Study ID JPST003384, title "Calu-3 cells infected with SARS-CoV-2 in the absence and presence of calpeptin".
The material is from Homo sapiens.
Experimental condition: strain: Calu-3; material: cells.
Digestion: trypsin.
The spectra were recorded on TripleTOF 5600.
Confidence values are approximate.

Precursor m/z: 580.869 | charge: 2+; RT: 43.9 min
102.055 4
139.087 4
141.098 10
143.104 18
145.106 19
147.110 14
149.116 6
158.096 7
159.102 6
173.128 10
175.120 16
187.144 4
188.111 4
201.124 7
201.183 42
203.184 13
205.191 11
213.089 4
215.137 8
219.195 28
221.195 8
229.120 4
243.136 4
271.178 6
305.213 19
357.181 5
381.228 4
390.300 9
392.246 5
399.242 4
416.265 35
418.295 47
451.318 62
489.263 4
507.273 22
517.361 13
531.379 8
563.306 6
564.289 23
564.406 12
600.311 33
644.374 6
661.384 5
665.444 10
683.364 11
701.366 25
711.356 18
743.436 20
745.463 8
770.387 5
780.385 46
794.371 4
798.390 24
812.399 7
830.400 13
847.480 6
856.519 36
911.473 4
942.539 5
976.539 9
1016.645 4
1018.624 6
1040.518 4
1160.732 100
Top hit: [iTRAQ8plex]-LVLDQLR (high, 90%)
Modifications: an iTRAQ 8-plex tag on the N-terminus
Elemental formula: C45[13C]7H93N14[15N]O14
Calculated mass: 1159.7232 Da
Matched intensity: 34%
Bond coverage: 4 of 6
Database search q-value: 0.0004
Observed mass: 1159.723 Da
Peak identities: 1160.732 (parent) | 418.295 (b1) | 856.519 (b5-NH3) | 416.265 (y3) | 743.436 (y6) | 305.213 (intact tag) | 175.120 (y1) | 517.361 (b2) | 390.300 (a1) | 745.463 (b4) | 271.178 (y2-NH3) | 644.374 (y5) | 399.242 (y3-NH3)